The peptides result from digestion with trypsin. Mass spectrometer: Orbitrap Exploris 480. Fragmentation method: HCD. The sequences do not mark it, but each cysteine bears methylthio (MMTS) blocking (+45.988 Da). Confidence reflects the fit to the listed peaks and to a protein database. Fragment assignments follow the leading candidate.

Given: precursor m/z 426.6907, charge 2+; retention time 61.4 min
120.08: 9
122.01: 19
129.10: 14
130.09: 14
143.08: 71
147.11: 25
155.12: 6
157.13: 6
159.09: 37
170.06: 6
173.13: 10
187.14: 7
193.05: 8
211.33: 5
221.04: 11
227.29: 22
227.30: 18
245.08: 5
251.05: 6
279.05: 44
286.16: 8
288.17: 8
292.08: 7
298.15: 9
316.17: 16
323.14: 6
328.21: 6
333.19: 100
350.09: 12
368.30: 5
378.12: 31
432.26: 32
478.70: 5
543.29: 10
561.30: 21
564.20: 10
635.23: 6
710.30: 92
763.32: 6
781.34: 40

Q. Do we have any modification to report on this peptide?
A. No reportable modification.

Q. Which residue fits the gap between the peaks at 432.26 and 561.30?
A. The gap amounts to 129.04; the matching residue is glutamate (E) at residue mass 129.04.

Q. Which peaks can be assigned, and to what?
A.
y2+ 333.19
y5+ 710.30
b2+ 143.08
internal-CE 279.05
y6+ 781.34
imm W 159.09
y3+ 432.26
internal-CEV 378.12
y1+ 147.11
y4+ 561.30
y2-NH3+ 316.17
y1-H2O+ 129.10
y1-NH3+ 130.09
internal-ACE 350.09
internal-AC 221.04
internal-CEVW 564.20
y4-H2O+ 543.29
internal-AC-CO 193.05
internal-VW 286.16
b3+ 292.08
internal-CE-CO 251.05

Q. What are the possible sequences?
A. AACEVWK, confident

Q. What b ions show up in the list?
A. b2 and b3.

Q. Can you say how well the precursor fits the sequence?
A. Calculated m/z 426.6908 implies an error of -0.2 ppm.